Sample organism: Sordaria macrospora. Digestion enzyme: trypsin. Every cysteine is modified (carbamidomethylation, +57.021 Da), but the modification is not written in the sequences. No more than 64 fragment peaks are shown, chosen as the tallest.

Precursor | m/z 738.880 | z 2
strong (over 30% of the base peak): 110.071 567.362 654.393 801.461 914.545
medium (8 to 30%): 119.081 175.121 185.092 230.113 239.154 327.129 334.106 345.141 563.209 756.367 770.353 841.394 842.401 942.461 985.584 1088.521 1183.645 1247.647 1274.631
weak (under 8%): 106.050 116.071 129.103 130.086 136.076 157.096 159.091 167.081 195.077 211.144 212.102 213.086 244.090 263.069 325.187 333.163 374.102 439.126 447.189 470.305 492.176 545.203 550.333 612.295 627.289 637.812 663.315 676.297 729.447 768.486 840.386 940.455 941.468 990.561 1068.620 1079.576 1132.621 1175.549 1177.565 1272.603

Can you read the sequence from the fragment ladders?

The precursor's neutral mass is 1475.745 Da, given m/z 738.880 and charge 2+.

y ladder, starting at 19.018 for water plus a proton, read from the C-terminus:
y1 175.121: +156.103 = R
y 470.305: +295.184 = residues not identified by this step
y 567.362: +97.057 = P
y 654.393: +87.031 = S
y 801.461: +147.068 = F
y 914.545: +113.084 = L/I
y 985.584: +71.039 = A
y 1132.621: +147.037 = M(+15.99)
y 1247.647: +115.026 = D
From the end of the y ladder to the whole peptide (MH+): 229.11 = perhaps Q + T (order unknown)

b ladder from the N-terminus, baseline proton = 1.007:
b2 230.113: +229.106 = perhaps Q + T (order unknown)
b3 345.141: +115.028 = D
b4 492.176: +147.035 = M(+15.99)
b5 563.209: +71.033 = A
b6 676.297: +113.088 = L/I

Together the steps give [gap 229.106]DM[Oxidation]ALFSP[gap 295.184]R, with each open stretch written as its mass. I and L are not distinguished.

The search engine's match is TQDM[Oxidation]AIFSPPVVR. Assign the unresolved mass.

The gap of 229.106 is TQ, calculated 229.106.
The gap of 295.184 is PVV, calculated 295.190.
Its calculated mass is 1475.744 Da, and the precursor gives 1475.745.

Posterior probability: 99%
Fragment assignments:
157.096 SP-CO internal
167.081 SP-H2O internal
175.121 y1
185.092 SP internal
212.102 b2-H2O
213.086 b2-NH3
230.113 b2
244.090 QD internal
263.069 DM[Oxidation] internal
327.129 b3-H2O
334.106 DM[Oxidation]A internal
345.141 b3
447.189 DM[Oxidation]AI internal
470.305 y4
492.176 b4
545.203 b5-H2O
550.333 y5-NH3
563.209 b5
567.362 y5
612.295 b6-CH4SO
654.393 y6
676.297 b6
801.461 y7
914.545 y8
985.584 y9
1068.620 y10-CH4SO
1132.621 y10
1183.645 y11-CH4SO
1247.647 y11